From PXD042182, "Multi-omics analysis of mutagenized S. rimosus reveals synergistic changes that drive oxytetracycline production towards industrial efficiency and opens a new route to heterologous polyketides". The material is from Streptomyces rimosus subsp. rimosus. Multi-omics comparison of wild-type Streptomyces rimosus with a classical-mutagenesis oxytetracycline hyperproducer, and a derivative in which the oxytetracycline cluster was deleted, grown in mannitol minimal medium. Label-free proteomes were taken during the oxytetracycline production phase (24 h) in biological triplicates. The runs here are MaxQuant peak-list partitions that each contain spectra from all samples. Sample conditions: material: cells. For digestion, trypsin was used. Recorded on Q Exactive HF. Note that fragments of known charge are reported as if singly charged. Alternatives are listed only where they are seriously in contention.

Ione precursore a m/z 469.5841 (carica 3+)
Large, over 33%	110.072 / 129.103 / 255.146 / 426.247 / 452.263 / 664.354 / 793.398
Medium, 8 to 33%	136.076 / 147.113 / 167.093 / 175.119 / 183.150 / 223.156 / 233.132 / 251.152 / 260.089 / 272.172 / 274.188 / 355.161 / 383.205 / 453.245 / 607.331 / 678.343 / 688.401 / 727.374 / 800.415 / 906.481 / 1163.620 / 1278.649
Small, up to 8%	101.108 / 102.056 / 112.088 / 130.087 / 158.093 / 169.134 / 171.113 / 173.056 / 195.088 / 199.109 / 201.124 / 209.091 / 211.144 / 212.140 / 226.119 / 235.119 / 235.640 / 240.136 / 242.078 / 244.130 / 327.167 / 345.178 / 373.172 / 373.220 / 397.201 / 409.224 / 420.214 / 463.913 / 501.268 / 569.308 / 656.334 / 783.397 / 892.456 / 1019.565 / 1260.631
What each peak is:
110.072  imm H
452.263  y4-H2O
664.354  y6
793.398  y7
255.146  y2-NH3
906.481  y8
175.119  y1
272.172  y2
453.245  y4-NH3
1278.649  y12
1163.620  y11
607.331  y5
800.415  b8
260.089  internal-N[Deamidated]GS
167.093  internal-GH-CO
195.088  internal-GH
1260.631  y12-H2O
1019.565  y9
242.078  internal-N[Deamidated]GS-H2O
226.119  b2-H2O
373.220  y3
501.268  b5
463.913  prec-NH3+++
235.119  internal-HP
235.640  y4++
171.113  internal-PT-CO
373.172  internal-N[Deamidated]GSL
244.130  b2
102.056  imm E
199.109  internal-PT
397.201  y7++
101.108  a1
112.088  imm R-NH3
783.397  b8-NH3
158.093  y1-NH3
173.056  internal-N[Deamidated]G
201.124  internal-SL
Potential peptides:
#1 KN[Deamidated]GSLLEGHPTPR [very high, 99%]
PTMs: deamidation on N2 | Elemental formula: C60H99N19O20 | Monoisotopic mass: 1405.7314 Da | Error: -0.6 ppm | Explained intensity: 64% | Protein's organism: Streptomyces rimosus